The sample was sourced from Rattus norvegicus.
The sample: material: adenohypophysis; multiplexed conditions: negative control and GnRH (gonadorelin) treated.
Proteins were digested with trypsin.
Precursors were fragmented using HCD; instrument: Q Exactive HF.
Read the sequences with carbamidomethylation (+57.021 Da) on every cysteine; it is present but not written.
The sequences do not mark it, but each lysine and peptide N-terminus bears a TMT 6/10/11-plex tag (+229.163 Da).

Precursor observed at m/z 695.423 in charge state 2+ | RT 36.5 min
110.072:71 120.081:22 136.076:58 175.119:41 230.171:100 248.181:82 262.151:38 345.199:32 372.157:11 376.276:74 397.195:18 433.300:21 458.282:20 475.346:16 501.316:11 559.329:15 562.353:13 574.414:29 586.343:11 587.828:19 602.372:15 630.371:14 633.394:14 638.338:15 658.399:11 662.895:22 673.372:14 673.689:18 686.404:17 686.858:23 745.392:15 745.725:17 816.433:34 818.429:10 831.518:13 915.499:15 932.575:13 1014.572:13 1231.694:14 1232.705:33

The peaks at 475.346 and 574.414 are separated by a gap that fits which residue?
It works out to 99.068, which fits valine (V) (residue mass 99.068).

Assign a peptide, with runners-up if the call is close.
DLTAADVVK (near certain, 99%)

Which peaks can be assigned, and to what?
intact tag = 230.171, b1 = 345.199, y1 = 376.276, b2 = 458.282, y2 = 475.346, b3 = 559.329, y3 = 574.414, a4 = 602.372, b4 = 630.371, b6 = 816.433, y6 = 831.518, b7 = 915.499, b8 = 1014.572

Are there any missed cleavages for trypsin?
No.